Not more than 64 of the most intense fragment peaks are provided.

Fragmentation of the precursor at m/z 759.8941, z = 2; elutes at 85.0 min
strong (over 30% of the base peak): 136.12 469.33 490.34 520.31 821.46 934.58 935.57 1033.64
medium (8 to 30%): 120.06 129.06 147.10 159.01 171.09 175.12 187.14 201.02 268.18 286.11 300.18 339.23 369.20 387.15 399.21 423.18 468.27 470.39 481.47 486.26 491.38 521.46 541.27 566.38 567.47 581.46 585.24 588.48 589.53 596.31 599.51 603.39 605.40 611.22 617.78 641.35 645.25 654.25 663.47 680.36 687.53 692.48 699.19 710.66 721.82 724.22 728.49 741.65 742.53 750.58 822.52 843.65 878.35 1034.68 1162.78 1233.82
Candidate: VSVAEVLESDPAFR
Probability: 99%
Modified residues: none; Molecular formula: C67H107N17O23; Bonds covered: 11 of 13; Species: Toxoplasma gondii; Measured neutral mass: 1517.774 Da; Residues the ladder does not order: P11-F13
What each peak is: 175.12 y1, 490.34 y4, 605.40 y5, 692.48 y6, 821.46 y7, 934.58 y8, 1033.64 y9, 1162.78 y10, 1233.82 y11, 710.66 y13++, 187.14 b2, 486.26 b5, 268.18 b3-H2O, 339.23 b4-H2O, 120.06 imm F, 491.38 y4 M+1, 822.52 y7 M+1, 935.57 y8 M+1, 1034.68 y9 M+1

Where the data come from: The biological source of the sample is Toxoplasma gondii. Isolated conoid preparation run on 12% Bis-Tris SDS-PAGE, lanes cut into three sections and pooled, in-gel trypsin digestion; 2 h gradient on C18 CSH nanocolumn, Orbitrap Eclipse OT-IT-HCD. Digestion enzyme: trypsin. Which instrument? Orbitrap Eclipse. Fragments were measured at unit resolution, so match them within 0.5 m/z.